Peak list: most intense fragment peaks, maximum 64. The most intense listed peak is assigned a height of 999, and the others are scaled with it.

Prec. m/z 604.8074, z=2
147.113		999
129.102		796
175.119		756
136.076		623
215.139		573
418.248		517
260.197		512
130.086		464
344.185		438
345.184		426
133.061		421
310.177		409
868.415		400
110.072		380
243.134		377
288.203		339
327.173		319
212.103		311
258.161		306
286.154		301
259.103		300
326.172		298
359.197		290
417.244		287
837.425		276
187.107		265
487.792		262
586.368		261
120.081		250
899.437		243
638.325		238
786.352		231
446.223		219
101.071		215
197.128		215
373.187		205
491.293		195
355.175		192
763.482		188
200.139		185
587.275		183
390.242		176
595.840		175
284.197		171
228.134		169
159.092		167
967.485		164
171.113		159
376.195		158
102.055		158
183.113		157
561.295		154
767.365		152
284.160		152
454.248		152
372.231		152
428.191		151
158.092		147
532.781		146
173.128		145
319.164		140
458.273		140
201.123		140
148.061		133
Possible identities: {"SGGGIHNYLYK": "very strong"}
Mods: none
Monoisotopic mass: 1207.5986 Da
Explained intensity: 28%
Backbone bonds with an ion: 7 of 10
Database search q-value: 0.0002
Measured neutral mass: 1207.600 Da
Assignments: 110.072 (immonium H) | 129.102 (y1-H2O) | 130.086 (y1-NH3) | 136.076 (immonium Y) | 147.113 (y1) | 228.134 (int. GGI) | 259.103 (b4) | 310.177 (y2) | 532.781 (y9^2) | 561.295 (y10^2) | 786.352 (b8) | 837.425 (y6) | 899.437 (b9)

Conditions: Sample species: Arabidopsis thaliana. Sample conditions: material: anthers; time: flower stage 12-15; genotype: wild type; extract: anti-FLAG immunoprecipitation. The protein sample was treated with trypsin for digestion. Which instrument and fragmentation? LTQ and HCD.